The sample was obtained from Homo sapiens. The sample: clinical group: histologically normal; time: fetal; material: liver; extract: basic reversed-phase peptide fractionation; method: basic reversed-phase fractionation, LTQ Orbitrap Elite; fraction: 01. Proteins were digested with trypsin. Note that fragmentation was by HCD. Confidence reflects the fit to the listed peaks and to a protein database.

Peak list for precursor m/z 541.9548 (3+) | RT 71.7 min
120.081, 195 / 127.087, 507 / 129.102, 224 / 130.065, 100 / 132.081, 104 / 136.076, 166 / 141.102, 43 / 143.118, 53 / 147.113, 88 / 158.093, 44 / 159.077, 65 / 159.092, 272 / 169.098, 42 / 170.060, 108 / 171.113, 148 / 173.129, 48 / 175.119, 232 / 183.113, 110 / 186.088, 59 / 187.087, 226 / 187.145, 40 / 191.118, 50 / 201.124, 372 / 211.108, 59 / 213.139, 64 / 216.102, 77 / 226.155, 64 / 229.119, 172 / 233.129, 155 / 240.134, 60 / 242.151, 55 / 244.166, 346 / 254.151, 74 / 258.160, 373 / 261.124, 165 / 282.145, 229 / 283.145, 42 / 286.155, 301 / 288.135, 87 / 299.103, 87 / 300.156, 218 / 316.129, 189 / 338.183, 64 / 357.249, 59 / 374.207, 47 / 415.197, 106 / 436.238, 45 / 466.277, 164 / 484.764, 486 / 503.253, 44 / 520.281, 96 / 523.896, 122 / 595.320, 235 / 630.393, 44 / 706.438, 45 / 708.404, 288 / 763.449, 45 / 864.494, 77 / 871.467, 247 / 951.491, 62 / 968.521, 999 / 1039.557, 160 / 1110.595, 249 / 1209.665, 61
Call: VWEVAAPYIEKYR (confidence 0.99)
Monoisotopic mass: 1622.8457 Da
Protein's organism: Homo sapiens
Peaks accounted for: 175.119 [y1], 338.183 [y2], 466.277 [y3], 595.320 [y4], 708.404 [y5], 871.467 [y6], 436.238 [y6^2], 968.521 [y7], 484.764 [y7^2], 1039.557 [y8], 520.281 [y8^2], 1110.595 [y9], 1209.665 [y10], 286.155 [b2], 415.197 [b3], 158.093 [y1-NH3], 951.491 [y7-NH3], 258.160 [a2], 141.102 [int(AP-CO)], 143.118 [int(VA-CO)], 169.098 [int(AP)], 171.113 [int(VA)], 201.124 [int(EV-CO)], 211.108 [int(EV-H2O)], 229.119 [int(EV)], 233.129 [int(PY-CO)], 240.134 [int(AAP)], 242.151 [int(VAA)], 261.124 [int(PY)], 282.145 [int(EVA-H2O)], 288.135 [int(WE-CO)], 300.156 [int(EVA)], 316.129 [int(WE)], 374.207 [int(PYI)], 503.253 [int(PYIE)], 136.076 [immonium Y], 159.092 [immonium W]